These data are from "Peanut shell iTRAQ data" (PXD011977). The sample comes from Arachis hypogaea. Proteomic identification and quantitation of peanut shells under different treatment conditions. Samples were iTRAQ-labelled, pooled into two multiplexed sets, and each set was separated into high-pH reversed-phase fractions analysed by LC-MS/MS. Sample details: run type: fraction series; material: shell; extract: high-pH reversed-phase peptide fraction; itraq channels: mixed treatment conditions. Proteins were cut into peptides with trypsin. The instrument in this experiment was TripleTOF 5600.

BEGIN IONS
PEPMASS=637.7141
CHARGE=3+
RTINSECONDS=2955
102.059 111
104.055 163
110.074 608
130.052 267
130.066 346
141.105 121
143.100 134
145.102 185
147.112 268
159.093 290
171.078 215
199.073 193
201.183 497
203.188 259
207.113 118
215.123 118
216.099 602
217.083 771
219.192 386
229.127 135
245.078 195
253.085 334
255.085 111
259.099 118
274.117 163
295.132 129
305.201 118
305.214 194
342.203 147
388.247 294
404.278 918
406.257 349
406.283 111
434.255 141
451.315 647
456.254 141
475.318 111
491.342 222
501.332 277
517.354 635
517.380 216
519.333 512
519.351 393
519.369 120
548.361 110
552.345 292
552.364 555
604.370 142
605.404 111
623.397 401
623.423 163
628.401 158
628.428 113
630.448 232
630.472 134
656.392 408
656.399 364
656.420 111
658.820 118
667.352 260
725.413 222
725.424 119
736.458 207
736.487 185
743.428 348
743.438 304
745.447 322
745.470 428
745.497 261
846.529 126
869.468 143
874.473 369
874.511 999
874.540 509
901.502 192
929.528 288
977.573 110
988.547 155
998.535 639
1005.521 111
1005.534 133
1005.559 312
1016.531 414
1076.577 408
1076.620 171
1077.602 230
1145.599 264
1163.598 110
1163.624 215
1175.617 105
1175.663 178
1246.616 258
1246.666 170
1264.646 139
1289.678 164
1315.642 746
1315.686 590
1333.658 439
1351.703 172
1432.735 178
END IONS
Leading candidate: (itraq8)-VLLDEMAVIATK(itraq8)
Confidence: very high, 99%
Lower-ranked matches: n/a
Chemical formula: C72[13C]14H151N19[15N]2O24S | Theoretical neutral mass: 1910.1372 Da | Precursor mass error: -8.7 ppm | Intensity explained: 24% | Measured neutral mass: 1910.120 Da | Residues whose order the peaks leave open: none
Fragment ions: 104.055 is imm(M), 305.214 is cleaved tag, 342.203 is internal LLD, 404.278 is b1, 451.315 is y1, 517.354 is b2, 552.364 is y2, 623.397 is y3, 630.448 is b3, 736.487 is y4, 745.470 is b4, 874.511 is b5, 1005.559 is b6, 1076.577 is b7, 1175.663 is b8, 1264.646 is y9-NH3